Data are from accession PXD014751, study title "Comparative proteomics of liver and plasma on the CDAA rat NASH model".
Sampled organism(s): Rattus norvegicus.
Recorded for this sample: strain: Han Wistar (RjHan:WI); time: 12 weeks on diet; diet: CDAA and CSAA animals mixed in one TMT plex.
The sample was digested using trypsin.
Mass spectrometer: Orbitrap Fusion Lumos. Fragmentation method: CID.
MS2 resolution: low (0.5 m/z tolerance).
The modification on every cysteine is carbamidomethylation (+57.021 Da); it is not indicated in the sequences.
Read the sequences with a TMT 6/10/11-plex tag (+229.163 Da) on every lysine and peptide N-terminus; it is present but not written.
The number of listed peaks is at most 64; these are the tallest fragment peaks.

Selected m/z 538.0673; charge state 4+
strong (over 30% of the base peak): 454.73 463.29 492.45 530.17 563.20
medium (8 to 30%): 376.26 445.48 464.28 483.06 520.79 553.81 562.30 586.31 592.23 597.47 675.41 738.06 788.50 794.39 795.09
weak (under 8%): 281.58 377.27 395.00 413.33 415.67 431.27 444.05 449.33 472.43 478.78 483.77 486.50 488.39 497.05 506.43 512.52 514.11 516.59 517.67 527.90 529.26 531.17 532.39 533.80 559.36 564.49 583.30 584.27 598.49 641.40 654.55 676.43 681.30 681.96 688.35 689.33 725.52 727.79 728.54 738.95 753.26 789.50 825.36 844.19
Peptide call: YIGHGELGHPAILVSK [99%]
Theoretical neutral mass: 2148.2461 Da
Error: -2.8 ppm
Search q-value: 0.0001
Protein's organism: Rattus norvegicus
Order not shown by the fragments: Y1-H4, G5-H9, P10-A11
Ions assigned: b12³⁺ at 492.45 | b13³⁺ at 530.17 | b11³⁺ at 454.73 | b14³⁺ or b3 at 563.20 | y2 at 463.29 | y3 at 562.30 | b15³⁺ at 592.23 | b9²⁺ at 597.47 | b13²⁺ or y13²⁺ at 794.39 | y1 at 376.26 | y4 at 675.41 | b12²⁺ at 738.06 | y15³⁺ or b15-H2O³⁺ at 586.31 | y5 at 788.50 | y2 M+1 at 464.28 | b11²⁺ at 681.30 | y5 M+1 at 789.50 | y4 M+1 at 676.43 | y12²⁺ at 725.52 | y1 M+1 at 377.27